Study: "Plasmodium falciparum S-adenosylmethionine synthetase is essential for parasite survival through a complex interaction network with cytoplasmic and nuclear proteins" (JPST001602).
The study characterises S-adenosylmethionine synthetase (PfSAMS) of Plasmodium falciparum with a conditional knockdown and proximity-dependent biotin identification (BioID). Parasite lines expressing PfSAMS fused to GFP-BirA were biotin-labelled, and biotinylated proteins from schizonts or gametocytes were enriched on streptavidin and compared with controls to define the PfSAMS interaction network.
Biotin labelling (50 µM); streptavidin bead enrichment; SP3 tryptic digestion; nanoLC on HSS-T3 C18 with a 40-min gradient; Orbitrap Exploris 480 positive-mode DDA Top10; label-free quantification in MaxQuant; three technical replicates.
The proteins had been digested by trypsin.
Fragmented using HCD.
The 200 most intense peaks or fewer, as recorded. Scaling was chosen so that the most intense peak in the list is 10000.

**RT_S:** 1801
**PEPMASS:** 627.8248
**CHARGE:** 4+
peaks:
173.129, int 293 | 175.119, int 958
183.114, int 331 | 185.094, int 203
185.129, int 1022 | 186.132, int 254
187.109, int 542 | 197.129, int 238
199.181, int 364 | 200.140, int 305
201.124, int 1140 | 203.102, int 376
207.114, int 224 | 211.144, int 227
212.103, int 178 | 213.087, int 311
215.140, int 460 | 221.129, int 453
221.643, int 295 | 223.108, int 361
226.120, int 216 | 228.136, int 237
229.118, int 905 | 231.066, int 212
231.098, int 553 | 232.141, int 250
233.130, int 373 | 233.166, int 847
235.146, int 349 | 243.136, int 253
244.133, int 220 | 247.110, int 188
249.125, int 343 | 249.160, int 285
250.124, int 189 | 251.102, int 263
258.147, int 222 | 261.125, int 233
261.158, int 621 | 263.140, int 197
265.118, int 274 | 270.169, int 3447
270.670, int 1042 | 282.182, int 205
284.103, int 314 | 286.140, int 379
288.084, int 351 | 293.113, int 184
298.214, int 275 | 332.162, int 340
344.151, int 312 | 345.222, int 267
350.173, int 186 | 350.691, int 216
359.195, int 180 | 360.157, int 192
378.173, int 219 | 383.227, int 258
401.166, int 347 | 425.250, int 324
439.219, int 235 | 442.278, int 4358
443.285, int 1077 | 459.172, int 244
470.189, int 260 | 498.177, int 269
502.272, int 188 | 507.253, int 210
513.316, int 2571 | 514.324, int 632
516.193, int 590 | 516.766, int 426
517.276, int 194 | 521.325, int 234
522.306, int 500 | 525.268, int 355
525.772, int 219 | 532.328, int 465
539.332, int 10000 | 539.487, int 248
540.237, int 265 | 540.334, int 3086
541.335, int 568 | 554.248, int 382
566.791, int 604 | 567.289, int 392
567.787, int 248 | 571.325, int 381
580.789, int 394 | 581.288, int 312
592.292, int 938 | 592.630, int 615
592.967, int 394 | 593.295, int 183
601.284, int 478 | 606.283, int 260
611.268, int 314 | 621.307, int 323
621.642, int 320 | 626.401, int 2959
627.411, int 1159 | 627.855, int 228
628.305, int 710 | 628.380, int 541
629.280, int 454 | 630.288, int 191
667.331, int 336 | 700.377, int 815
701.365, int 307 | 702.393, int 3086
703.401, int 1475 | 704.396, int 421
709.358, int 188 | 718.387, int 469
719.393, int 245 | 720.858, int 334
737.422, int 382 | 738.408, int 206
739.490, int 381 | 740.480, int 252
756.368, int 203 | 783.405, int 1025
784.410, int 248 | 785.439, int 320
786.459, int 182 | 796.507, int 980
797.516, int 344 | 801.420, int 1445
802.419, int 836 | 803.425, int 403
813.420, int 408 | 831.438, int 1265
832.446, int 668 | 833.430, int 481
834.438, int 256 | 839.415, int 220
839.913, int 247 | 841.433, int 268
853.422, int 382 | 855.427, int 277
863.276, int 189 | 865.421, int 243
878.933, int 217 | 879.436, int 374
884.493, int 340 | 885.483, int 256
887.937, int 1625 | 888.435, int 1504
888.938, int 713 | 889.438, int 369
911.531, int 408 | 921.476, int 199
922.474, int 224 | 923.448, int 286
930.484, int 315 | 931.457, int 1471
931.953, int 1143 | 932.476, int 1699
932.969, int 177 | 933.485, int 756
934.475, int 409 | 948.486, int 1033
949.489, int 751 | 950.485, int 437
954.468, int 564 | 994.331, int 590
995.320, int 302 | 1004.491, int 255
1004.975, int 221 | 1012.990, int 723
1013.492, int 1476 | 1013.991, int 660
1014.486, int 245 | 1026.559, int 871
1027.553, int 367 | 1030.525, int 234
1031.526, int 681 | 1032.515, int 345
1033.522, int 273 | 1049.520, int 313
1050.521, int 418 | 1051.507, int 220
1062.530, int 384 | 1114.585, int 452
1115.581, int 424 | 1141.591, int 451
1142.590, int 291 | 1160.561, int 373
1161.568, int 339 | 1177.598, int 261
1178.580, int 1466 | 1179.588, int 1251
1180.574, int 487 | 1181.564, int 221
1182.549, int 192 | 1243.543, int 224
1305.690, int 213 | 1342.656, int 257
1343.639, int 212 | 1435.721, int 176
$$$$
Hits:
1. ALISVYSPNEEKDKTDADIMLR (0.99)
Modified residues: none
Theoretical neutral mass: 2507.2578 Da
Bond coverage: 14 of 21
Measured neutral mass: 2507.270 Da
Labelled peaks:
y15++ 887.937
y15++ isotope 888.435
y17++ isotope 1013.492
b17++ 931.457
b17++ isotope 931.953
b2 185.129
y1 175.119
y15+++ 592.292
y6-H2O 700.377
y17++ 1012.990
y15++ 2nd isotope 888.938
y17++ 2nd isotope 1013.991
y15+++ isotope 592.630
y7 833.430
y6 718.387
y4 532.328
y8 934.475
y10-NH3++ 580.789
y15+++ 2nd isotope 592.967
y18++ 1062.530
y15-NH3++ 879.436
y10-NH3 1160.561
y15++ 3rd isotope 889.438
y10-NH3 isotope 1161.568
b17+++ 621.307
b17+++ isotope 621.642
y10-NH3++ isotope 581.288
y6-NH3 701.365
b3 298.214
y10 1177.598
y7 isotope 834.438
y17-NH3++ 1004.491
b2 isotope 186.132
y14++ isotope 839.913
y6 isotope 719.393
y17++ 3rd isotope 1014.486
b17-H2O++ 922.474
y14++ 839.415
y15-H2O++ 878.933
y6-H2O++ 350.691
y11 1305.690
y12-NH3++ 709.358
Probable co-eluting peptide: LDDDGLIAPGIR, charge 2, m/z 627.84; its peaks: b2 229.118, y4 442.278, b4 459.172, y5 513.316, b5 516.193, y6 626.401, b6 629.280, y8 796.507, y9 911.531, y10 1026.559, y11 1141.591